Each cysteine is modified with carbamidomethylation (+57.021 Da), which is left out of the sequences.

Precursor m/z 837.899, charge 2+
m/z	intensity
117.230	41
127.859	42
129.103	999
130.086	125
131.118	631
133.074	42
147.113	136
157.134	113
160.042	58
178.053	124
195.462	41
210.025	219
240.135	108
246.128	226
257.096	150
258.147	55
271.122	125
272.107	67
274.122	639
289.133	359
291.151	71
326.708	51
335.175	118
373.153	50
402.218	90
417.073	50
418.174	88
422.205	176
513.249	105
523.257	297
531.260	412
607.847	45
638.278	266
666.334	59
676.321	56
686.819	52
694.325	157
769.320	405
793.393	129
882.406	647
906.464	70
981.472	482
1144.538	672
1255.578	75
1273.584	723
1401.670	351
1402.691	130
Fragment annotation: 129.10 = y1-H2O, 1273.58 = y11, 1144.54 = y10, 882.41 = y8, 274.12 = b2, 981.47 = y9, 531.26 = b4, 769.32 = y7, 289.13 = int(CK), 1401.67 = y12, 523.26 = y5, 638.28 = y6, 246.13 = a2, 422.21 = y4, 694.33 = b5, 147.11 = y1, 793.39 = b6, 130.09 = y1-NH3, 335.18 = y3, 240.14 = int(KE-H2O), 513.25 = b4-H2O, 402.22 = b3, 418.17 = int(CKE), 1255.58 = y11-H2O, 906.46 = b7, 676.32 = b5-H2O, 258.15 = int(KE)
Top hit: LCKEYVLMDTSGMK (firm)
Formula: C71H119N17O23S3; Calculated mass: 1673.7827 Da; Matched intensity: 79%; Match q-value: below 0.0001; Protein match: Uncharacterized protein (LtaPh_3549900, A0A640KU21); Position in protein: 157-170; Observed mass: 1673.783 Da

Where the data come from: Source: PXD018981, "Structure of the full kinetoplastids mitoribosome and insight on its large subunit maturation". Organisms in this study: Leishmania tarentolae and Trypanosoma cruzi cruzi. Digestion was done with trypsin. Acquisition: HCD on Q Exactive.